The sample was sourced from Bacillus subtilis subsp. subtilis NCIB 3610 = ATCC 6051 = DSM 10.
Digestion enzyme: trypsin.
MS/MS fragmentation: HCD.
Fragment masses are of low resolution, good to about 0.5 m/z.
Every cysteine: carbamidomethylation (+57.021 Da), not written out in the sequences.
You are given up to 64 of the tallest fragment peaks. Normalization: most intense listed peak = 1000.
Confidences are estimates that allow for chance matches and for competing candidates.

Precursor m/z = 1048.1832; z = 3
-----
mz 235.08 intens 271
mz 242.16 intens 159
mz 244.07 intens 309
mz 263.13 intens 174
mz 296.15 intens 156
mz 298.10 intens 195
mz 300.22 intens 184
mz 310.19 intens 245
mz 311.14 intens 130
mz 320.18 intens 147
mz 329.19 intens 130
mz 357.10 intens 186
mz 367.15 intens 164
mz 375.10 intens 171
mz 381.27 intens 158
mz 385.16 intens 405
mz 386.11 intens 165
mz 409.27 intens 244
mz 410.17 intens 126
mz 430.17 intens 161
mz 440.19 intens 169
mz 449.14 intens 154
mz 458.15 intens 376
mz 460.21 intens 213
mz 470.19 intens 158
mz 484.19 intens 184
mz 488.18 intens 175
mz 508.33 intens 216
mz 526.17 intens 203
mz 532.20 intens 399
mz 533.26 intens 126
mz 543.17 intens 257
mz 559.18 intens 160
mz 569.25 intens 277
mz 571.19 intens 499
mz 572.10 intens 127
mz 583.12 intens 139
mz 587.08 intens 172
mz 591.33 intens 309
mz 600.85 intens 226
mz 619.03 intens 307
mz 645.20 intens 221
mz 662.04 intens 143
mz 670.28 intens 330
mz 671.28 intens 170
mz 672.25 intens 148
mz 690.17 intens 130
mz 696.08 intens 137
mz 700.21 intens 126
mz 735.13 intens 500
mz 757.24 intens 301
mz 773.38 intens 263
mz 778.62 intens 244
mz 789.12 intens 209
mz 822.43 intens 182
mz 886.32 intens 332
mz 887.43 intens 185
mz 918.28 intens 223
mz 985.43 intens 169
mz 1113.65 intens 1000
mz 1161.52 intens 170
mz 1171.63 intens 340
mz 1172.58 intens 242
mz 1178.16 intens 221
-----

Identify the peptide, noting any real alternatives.
MMGEGIAVEPSSGEIVSPAEGEVIQIFHTK - 0.99

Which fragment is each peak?
y13^2+ 735.13, y3 385.16, y4 532.20, y10 1171.63, y7 or b18^2+ 886.32, b6 619.03, a2 235.08, y6 773.38, y10 isotope 1172.58, b9 918.28, y5 645.20, b8 789.12, b2 263.13, y8 985.43, y3-H2O 367.15, b4 449.14, b3 320.18, b7 690.17, y4 isotope 533.26